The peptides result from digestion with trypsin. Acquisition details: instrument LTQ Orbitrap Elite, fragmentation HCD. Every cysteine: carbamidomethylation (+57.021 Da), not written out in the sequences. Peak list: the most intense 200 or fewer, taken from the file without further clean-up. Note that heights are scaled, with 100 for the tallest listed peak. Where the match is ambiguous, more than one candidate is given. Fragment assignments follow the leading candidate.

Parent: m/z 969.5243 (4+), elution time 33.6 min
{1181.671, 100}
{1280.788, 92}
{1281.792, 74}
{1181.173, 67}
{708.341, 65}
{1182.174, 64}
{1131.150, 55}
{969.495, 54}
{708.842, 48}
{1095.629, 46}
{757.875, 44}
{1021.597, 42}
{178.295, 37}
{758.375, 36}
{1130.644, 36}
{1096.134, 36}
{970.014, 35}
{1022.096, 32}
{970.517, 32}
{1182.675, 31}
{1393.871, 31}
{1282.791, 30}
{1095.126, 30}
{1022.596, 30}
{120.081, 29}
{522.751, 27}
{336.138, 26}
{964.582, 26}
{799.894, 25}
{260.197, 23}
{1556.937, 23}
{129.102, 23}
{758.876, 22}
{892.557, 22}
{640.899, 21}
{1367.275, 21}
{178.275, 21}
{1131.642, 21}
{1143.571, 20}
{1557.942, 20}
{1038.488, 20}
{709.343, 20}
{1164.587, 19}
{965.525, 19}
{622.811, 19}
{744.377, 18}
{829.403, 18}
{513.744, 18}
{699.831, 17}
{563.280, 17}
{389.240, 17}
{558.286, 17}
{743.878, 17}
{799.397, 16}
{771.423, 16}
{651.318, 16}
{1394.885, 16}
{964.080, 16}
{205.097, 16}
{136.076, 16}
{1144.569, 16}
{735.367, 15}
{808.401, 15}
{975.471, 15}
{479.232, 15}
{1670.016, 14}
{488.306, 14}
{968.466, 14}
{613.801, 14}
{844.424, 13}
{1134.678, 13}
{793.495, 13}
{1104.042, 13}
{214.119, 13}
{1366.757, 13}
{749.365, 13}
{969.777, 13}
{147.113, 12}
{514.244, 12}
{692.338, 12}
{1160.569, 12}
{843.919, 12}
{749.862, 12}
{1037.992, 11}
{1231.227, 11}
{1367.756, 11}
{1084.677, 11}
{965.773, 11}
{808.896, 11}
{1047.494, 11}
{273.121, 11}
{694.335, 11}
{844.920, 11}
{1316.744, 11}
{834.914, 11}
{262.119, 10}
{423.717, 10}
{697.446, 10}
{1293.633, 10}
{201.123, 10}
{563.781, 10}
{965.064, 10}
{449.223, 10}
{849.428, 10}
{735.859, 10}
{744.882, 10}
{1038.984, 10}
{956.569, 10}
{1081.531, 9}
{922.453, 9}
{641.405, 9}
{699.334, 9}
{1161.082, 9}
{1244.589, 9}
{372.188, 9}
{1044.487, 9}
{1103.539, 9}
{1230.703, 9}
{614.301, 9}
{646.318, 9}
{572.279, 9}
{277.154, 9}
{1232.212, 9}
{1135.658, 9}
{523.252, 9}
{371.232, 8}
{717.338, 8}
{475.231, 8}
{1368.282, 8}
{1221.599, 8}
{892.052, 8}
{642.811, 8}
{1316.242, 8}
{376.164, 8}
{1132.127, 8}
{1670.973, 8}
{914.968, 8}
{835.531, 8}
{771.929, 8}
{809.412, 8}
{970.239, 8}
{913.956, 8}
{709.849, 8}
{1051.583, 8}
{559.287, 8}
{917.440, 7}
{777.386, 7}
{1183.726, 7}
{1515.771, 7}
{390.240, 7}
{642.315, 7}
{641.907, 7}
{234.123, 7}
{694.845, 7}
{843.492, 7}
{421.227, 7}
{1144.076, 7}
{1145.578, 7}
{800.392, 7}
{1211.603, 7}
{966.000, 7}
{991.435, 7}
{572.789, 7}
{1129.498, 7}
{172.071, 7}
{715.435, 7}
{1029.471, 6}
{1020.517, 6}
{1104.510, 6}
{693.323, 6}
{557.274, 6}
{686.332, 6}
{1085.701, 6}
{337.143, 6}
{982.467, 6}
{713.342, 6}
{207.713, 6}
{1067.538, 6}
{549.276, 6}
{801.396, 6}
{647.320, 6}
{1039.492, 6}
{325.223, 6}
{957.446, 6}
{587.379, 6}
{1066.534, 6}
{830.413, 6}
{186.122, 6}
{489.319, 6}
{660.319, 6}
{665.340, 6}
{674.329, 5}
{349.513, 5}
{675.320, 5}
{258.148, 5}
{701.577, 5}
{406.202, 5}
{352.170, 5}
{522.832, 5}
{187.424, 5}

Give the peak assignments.
  147.113 y1 +K
  260.197 y2 +L
  389.240 y3 +E
  488.306 y4 +V
  587.379 y5 +V
  715.435 y6 +Q
  843.492 y7 +Q
  956.569 y8 +L
  1084.677 y9 +K
  1183.726 y10 +V
  1280.788 y11 +P
  640.899 y11²⁺
  1393.871 y12 +L
  697.446 y12²⁺
  1556.937 y13 +Y
  1670.016 y14 +L
  835.531 y14²⁺
  892.052 y15²⁺ +I
  964.080 y17²⁺ +GS
  1021.597 y18²⁺ +D
  1095.126 y19²⁺ +F
  1130.644 y20²⁺ +A
  1181.173 y21²⁺ +T
  1230.703 y22²⁺ +V
  1316.242 y24²⁺ +GN
  1366.757 y25²⁺ +T
  205.097 b2 +FG
  336.138 b3 +M
  449.223 b4 +L
  692.338 b6 +KD
  829.403 b7 +H
  957.446 b8 +Q
  479.232 b8²⁺
  1044.487 b9 +S
  522.751 b9²⁺
  1143.571 b10 +V
  572.279 b10²⁺
  1244.589 b11 +T
  622.811 b11²⁺
  651.318 b12²⁺ +G
  708.341 b13²⁺ +N
  757.875 b14²⁺ +V
  808.401 b15²⁺ +T
  843.919 b16²⁺ +A
  917.440 b17²⁺ +F
  1103.539 b21²⁺
  129.102 y1-H2O
  371.232 y3-H2O
  674.329 b6-H2O
  675.320 b6-NH3
  406.202 b7-H2O²⁺
  513.744 b9-H2O²⁺
  563.280 b10-H2O²⁺
  613.801 b11-H2O²⁺
  642.315 b12-H2O²⁺
  642.811 b12-NH3²⁺
  699.334 b13-H2O²⁺
  699.831 b13-NH3²⁺
  749.365 b14-NH3²⁺
  799.397 b15-H2O²⁺
  799.894 b15-NH3²⁺
  834.914 b16-H2O²⁺
  1037.992 b20-H2O²⁺
  1038.488 b20-NH3²⁺
  421.227 a4
  172.071 int. GN
  186.122 int. NV-CO
  201.123 int. VT
  214.119 int. NV
  273.121 int. TGN
  277.154 int. LY
  325.223 int. PVK
  372.188 int. VTGN
  390.240 int. ILY
  120.081 imm F
  136.076 imm Y
  337.143 b3+i
  514.244 b9-H2O²⁺+i
  523.252 b9²⁺+i
  563.781 b10-H2O²⁺+i
  614.301 b11-H2O²⁺+i
  641.405 y11²⁺+i
  641.907 y11²⁺+2i
  708.842 b13²⁺+i
  709.343 b13²⁺+2i
  709.849 b13²⁺+3i
  749.862 b14-NH3²⁺+i
  758.375 b14²⁺+i
  758.876 b14²⁺+2i
  800.392 b15-NH3²⁺+i
  808.896 b15²⁺+i
  830.413 b7+i
  844.424 b16²⁺+i
  844.920 b16²⁺+2i
  964.582 y17²⁺+i
  1022.096 y18²⁺+i
  1022.596 y18²⁺+2i
  1038.984 b20-NH3²⁺+i
  1039.492 b20-NH3²⁺+2i
  1095.629 y19²⁺+i
  1096.134 y19²⁺+2i
  1104.042 b21²⁺+i
  1131.150 y20²⁺+i
  1131.642 y20²⁺+2i
  1144.569 b10+i
  1145.578 b10+2i
  1181.671 y21²⁺+i
  1182.174 y21²⁺+2i
  1182.675 y21²⁺+3i
  1281.792 y11+i
  1282.791 y11+2i
  1316.744 y24²⁺+i
  1394.885 y12+i
  1557.942 y13+i

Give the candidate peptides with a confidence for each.
FGMLKDHQSVTGNVTAFDGSILYLPVKLQQVVELK (prob. 0.99)

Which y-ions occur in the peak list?
y1, y2, y3, y4, y5, y6, y7, y8, y9, y10, y11, y12, y13, y14, y15, y17, y18, y19, y20, y21, y22, y24 and y25.

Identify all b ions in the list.
b2, b3, b4, b6, b7, b8, b9, b10, b11, b12, b13, b14, b15, b16, b17 and b21.